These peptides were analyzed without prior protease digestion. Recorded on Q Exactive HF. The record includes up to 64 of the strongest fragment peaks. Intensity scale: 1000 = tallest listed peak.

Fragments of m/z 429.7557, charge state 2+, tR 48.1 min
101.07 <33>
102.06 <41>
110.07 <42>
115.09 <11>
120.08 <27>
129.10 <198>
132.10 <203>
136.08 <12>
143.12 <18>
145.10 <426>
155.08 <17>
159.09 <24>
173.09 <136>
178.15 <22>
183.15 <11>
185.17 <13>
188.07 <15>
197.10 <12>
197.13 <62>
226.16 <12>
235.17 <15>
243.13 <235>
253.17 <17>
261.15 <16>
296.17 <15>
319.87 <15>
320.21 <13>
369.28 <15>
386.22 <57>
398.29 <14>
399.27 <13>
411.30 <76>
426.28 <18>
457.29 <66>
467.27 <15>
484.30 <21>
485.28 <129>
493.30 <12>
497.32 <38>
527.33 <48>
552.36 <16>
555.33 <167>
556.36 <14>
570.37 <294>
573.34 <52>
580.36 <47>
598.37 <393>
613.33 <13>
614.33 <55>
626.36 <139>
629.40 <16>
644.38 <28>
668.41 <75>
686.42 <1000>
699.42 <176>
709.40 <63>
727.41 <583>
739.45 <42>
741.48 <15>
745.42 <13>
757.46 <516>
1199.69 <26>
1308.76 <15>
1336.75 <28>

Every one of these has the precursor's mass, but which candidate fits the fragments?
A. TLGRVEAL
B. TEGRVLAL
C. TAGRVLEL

C: TAGRVLEL. Matched b and y ions: 5 for A, 3 for B and 10 for C.

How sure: 99%
Fragment matches:
| m/z | ion |
|---|---|
| 102.06 | Imm-E |
| 132.10 | y1 |
| 145.10 | a2 |
| 155.08 | b2-H2O |
| 173.09 | b2 |
| 243.13 | y2-H2O |
| 261.15 | y2 |
| 386.22 | b4 |
| 426.28 | int(GRVL) |
| 457.29 | a5 |
| 467.27 | b5-H2O |
| 485.28 | b5 |
| 570.37 | a6 |
| 580.36 | b6-H2O |
| 598.37 | b6 |
| 629.40 | y5 |
| 668.41 | y6-H2O |
| 686.42 | y6 |
| 699.42 | a7 |
| 709.40 | b7-H2O |
| 727.41 | b7 |
| 739.45 | y7-H2O |
| 757.46 | y7 |